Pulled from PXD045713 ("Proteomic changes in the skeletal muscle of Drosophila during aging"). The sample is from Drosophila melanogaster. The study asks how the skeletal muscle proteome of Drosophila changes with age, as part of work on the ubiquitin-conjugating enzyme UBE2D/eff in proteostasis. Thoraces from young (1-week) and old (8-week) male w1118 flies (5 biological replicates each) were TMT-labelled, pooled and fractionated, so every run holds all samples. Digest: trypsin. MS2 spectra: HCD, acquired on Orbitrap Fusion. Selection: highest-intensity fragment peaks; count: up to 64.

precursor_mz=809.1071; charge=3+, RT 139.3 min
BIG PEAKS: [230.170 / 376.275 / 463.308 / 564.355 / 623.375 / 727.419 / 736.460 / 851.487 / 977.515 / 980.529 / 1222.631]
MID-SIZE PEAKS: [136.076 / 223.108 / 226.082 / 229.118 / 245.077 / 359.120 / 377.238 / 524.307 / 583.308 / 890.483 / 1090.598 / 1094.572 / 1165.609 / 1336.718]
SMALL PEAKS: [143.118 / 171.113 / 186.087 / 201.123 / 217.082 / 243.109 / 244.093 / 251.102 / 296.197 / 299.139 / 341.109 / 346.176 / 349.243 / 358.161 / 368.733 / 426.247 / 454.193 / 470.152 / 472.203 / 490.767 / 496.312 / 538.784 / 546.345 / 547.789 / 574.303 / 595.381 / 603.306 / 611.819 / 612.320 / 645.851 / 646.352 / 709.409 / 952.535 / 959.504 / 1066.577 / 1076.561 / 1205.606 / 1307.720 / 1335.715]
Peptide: [+229.1629]-FFVLDENAGLLSYYTSK[+229.1629]
ID confidence: secure
Alternatives: none
Precursor mass error: +0.5 ppm
Explained intensity: 90%
Cleavages seen: 16 of 16
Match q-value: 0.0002
Precursor neutral mass: 2424.299 Da
Order not shown by the fragments: none
Fragment annotation: 136.08 imm(Y), 143.12 int. GL-28, 171.11 int. GL, 186.09 int. NA, 201.12 int. LS, 217.08 int. DE-28, 223.11 int. SY-28, 226.08 int. EN-18, 229.12 int. LD, 230.17 whole tag, 243.11 int. NAG, 244.09 int. EN, 245.08 int. DE, 251.10 int. SY, 341.11 int. DEN-18, 349.24 a(1), 358.16 int. LDE, 359.12 int. DEN, 376.28 y(1), 377.24 b(1), 463.31 y(2), 472.20 int. LDEN, 496.31 a(2), 524.31 b(2), 546.35 y(3)-18, 564.36 y(3), 595.38 a(3), 623.38 b(3), 709.41 y(4)-18, 727.42 y(4), 736.46 b(4), 851.49 b(5), 890.48 y(5), 952.54 a(6), 959.50 y(6)-18, 977.52 y(6), 980.53 b(6), 1066.58 a(7), 1076.56 b(7)-18, 1090.60 y(7), 1094.57 b(7), 1165.61 b(8), 1205.61 b(9)-17, 1222.63 b(9), 1307.72 a(10), 1335.72 b(10), 1336.72 b(10) 13C